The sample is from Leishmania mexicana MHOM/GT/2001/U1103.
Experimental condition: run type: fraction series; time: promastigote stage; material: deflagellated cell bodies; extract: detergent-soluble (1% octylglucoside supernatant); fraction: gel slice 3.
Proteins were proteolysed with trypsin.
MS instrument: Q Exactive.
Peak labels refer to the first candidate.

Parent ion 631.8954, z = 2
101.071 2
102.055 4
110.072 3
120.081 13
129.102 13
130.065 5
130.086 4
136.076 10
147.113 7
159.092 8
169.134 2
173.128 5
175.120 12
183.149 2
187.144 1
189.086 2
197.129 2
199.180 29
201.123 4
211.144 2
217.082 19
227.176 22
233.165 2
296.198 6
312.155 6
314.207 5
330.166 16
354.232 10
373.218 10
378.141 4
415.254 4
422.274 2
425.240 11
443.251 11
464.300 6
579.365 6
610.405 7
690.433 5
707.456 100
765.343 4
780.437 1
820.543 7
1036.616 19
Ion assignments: 147.113 = y1 +K, 610.405 = y5, 707.456 = y6 +P, 354.232 = y6^2, 820.543 = y7 +I, 1036.616 = y9 +SE, 227.176 = b2 +LL, 314.207 = b3 +S, 443.251 = b4 +E, 129.102 = y1-18, 130.086 = y1-17, 690.433 = y6-17, 296.198 = b3-18, 425.240 = b4-18, 199.180 = a2, 415.254 = a4, 173.128 = LS-28 internal, 183.149 = IP-28 internal, 189.086 = SE-28 internal, 201.123 = LS internal, 211.144 = IP internal, 217.082 = SE internal, 312.155 = LSE-18 internal, 330.166 = LSE internal, 464.300 = PPLR internal, 102.055 = imm. E
Putative peptide: LLSEIPPLRPK
Certainty: secure
PTMs: none; Calculated monoisotopic mass: 1261.7758 Da; Mass error: +0.3 ppm; Intensity explained: 79%; Backbone bonds with an ion: 6 of 10; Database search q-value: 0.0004; Protein match: U-box domain protein (LMXM_08_29_0780, E9AM00); Location: 476-486; Organism: Leishmania mexicana; Precursor neutral mass: 1261.776 Da; Stretches of unproven order: P7-P10